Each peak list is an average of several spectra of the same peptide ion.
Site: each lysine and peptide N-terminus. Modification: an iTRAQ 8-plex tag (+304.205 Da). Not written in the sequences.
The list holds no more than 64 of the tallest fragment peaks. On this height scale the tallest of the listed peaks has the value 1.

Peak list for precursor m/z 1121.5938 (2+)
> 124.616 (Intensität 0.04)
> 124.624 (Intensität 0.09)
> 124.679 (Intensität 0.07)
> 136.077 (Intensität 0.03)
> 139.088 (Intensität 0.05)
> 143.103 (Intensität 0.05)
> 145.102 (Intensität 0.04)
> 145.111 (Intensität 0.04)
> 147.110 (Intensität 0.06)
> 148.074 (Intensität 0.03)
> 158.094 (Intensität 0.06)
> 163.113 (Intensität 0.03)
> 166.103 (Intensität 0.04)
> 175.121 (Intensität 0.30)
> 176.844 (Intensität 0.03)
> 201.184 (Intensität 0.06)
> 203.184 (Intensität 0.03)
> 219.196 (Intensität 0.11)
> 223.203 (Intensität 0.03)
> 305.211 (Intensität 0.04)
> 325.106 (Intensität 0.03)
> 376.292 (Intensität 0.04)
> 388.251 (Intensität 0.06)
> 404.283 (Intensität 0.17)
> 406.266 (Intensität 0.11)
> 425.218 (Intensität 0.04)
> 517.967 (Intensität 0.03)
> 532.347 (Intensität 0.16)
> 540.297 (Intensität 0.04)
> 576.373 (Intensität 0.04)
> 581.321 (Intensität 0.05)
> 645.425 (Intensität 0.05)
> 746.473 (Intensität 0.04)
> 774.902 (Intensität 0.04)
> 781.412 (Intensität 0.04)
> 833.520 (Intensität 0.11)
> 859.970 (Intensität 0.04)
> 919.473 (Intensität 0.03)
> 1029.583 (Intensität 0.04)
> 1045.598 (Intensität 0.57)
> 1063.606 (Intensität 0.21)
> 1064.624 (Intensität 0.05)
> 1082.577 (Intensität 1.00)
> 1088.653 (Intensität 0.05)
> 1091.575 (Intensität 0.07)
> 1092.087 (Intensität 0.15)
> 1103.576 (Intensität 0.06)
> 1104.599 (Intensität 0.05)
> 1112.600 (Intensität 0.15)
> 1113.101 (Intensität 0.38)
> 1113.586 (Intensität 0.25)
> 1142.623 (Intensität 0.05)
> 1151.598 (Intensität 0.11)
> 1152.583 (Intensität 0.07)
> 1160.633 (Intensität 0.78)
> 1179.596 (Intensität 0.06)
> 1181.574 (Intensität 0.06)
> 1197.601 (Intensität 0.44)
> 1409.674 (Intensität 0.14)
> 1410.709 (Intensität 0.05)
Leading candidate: TIGTRPDN(+0.98)GMLSLGVSYR, near certain, 99%
Elemental formula: C89[13C]7H160N27[15N]O31S
Calculated monoisotopic mass: 2241.1730 Da
Explained intensity: 66%
Backbone bonds with an ion: 11 of 17
Protein: Outer membrane protein A (ompA, P0A910)
Protein's organism: Escherichia coli
Peak annotations:
> 124.616 (Intensität 0.04) = unknown
> 124.624 (Intensität 0.09) = unknown
> 124.679 (Intensität 0.07) = unknown
> 136.077 (Intensität 0.03) = Y immonium
> 139.088 (Intensität 0.05) = unknown
> 143.103 (Intensität 0.05) = unknown
> 145.102 (Intensität 0.04) = unknown
> 145.111 (Intensität 0.04) = unknown
> 147.110 (Intensität 0.06) = unknown
> 148.074 (Intensität 0.03) = unknown
> 158.094 (Intensität 0.06) = y1-NH3
> 163.113 (Intensität 0.03) = unknown
> 166.103 (Intensität 0.04) = unknown
> 175.121 (Intensität 0.30) = y1
> 176.844 (Intensität 0.03) = unknown
> 201.184 (Intensität 0.06) = unknown
> 203.184 (Intensität 0.03) = unknown
> 219.196 (Intensität 0.11) = unknown
> 223.203 (Intensität 0.03) = unknown
> 305.211 (Intensität 0.04) = intact tag
> 325.106 (Intensität 0.03) = unknown
> 376.292 (Intensität 0.04) = unknown
> 388.251 (Intensität 0.06) = unknown
> 404.283 (Intensität 0.17) = unknown
> 406.266 (Intensität 0.11) = b1
> 425.218 (Intensität 0.04) = y3
> 517.967 (Intensität 0.03) = unknown
> 532.347 (Intensität 0.16) = unknown
> 540.297 (Intensität 0.04) = unknown
> 576.373 (Intensität 0.04) = b3
> 581.321 (Intensität 0.05) = y5
> 645.425 (Intensität 0.05) = unknown
> 746.473 (Intensität 0.04) = unknown
> 774.902 (Intensität 0.04) = b12++
> 781.412 (Intensität 0.04) = y7
> 833.520 (Intensität 0.11) = b5
> 859.970 (Intensität 0.04) = b14++
> 919.473 (Intensität 0.03) = unknown
> 1029.583 (Intensität 0.04) = unknown
> 1045.598 (Intensität 0.57) = b7
> 1063.606 (Intensität 0.21) = unknown
> 1064.624 (Intensität 0.05) = unknown
> 1082.577 (Intensität 1.00) = y10
> 1088.653 (Intensität 0.05) = unknown
> 1091.575 (Intensität 0.07) = unknown
> 1092.087 (Intensität 0.15) = unknown
> 1103.576 (Intensität 0.06) = unknown
> 1104.599 (Intensität 0.05) = unknown
> 1112.600 (Intensität 0.15) = p-H2O++
> 1113.101 (Intensität 0.38) = p-NH3++
> 1113.586 (Intensität 0.25) = p-NH3++ isotope
> 1142.623 (Intensität 0.05) = b8-H2O
> 1151.598 (Intensität 0.11) = unknown
> 1152.583 (Intensität 0.07) = unknown
> 1160.633 (Intensität 0.78) = b8
> 1179.596 (Intensität 0.06) = y11-H2O
> 1181.574 (Intensität 0.06) = unknown
> 1197.601 (Intensität 0.44) = y11
> 1409.674 (Intensität 0.14) = y13
> 1410.709 (Intensität 0.05) = unknown

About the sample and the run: Species sampled: Escherichia coli. Peptide fragmentation: HCD.